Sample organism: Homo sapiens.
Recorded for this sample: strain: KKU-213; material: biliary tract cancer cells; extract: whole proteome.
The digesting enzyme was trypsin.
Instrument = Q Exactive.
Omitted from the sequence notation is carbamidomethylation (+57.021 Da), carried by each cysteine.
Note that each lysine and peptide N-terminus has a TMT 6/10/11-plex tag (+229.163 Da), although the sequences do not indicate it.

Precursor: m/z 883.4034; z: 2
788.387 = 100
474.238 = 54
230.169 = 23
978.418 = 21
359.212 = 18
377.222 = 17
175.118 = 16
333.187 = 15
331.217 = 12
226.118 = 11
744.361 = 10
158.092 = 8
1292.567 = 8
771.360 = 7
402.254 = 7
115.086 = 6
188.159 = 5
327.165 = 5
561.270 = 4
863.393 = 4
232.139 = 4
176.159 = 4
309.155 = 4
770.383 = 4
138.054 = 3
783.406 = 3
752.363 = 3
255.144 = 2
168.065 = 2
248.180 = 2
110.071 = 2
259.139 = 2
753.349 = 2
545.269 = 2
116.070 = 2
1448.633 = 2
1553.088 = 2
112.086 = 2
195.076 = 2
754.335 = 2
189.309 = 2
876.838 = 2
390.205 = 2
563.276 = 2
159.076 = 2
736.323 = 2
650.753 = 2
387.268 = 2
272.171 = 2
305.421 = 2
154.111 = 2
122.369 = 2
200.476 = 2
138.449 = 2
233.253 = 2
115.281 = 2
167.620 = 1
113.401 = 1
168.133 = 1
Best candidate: EN(+0.98)SSSQDPQTEGTR - 99%
PTMs: deamidation on N2 | Calculated mass: 1764.7965 Da | Intensity explained: 74% | Cleavages seen: 8 of 13 | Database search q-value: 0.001 | Neutral mass: 1764.792 Da | Order not fixed by the main ion series: S4-Q6, P8-Q9, T10-E11, G12-T13
Fragment assignments: 175.12 -> y1, 333.19 -> y3, 563.28 -> y5, 788.39 -> y7, 1292.57 -> y12, 359.21 -> b1, 474.24 -> b2, 561.27 -> b3, 863.39 -> b6, 978.42 -> b7, 158.09 -> y1-NH3, 259.14 -> y2-NH3, 545.27 -> y5-H2O, 770.38 -> y7-H2O, 771.36 -> y7-NH3, 331.22 -> a1, 159.08 -> GT internal, 226.12 -> PQ internal, 309.16 -> PQT-H2O internal, 327.17 -> PQT internal, 112.09 -> imm. R-NH3, 230.17 -> cleaved tag